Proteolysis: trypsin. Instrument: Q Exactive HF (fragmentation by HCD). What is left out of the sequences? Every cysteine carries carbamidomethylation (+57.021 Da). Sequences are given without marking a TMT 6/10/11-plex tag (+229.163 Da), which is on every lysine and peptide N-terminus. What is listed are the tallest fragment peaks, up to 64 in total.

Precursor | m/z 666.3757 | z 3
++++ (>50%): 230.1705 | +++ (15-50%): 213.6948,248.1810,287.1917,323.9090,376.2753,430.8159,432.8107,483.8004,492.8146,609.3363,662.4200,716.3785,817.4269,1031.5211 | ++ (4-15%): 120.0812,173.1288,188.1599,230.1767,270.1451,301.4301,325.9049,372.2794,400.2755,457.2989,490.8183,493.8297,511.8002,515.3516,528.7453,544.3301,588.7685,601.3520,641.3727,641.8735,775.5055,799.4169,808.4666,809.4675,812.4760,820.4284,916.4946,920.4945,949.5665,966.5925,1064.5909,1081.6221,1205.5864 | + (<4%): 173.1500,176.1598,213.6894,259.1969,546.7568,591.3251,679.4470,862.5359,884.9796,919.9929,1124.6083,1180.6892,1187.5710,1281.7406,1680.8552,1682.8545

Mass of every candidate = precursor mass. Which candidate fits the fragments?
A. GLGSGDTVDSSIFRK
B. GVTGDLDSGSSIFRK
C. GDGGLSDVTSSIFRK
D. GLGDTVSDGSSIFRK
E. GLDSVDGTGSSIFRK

Selected: A, GLGSGDTVDSSIFRK. Matches (b and y ions) = 19 for A, 8 for B, 10 for C, 10 for D and 9 for E.

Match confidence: 99%
Peak labels: 120.08 -> F immonium | 230.17 -> intact tag | 259.20 -> a1 | 287.19 -> b1 | 372.28 -> a2 | 376.28 -> y1 | 400.28 -> b2 | 457.30 -> b3 | 483.80 -> y6^2 | 515.35 -> y2-NH3 | 544.33 -> b4 | 601.35 -> b5 | 641.37 -> y9^2 | 641.87 -> y9^2+i | 662.42 -> y3-NH3 | 679.45 -> y3 | 716.38 -> b6 | 775.51 -> y4-NH3 | 799.42 -> y13^2 | 817.43 -> b7 | 862.54 -> y5-NH3 | 916.49 -> b8 | 949.57 -> y6-NH3 | 966.59 -> y6 | 1031.52 -> b9 | 1064.59 -> y7-NH3 | 1081.62 -> y7 | 1180.69 -> y8 | 1187.57 -> b11-H2O | 1205.59 -> b11 | 1281.74 -> y9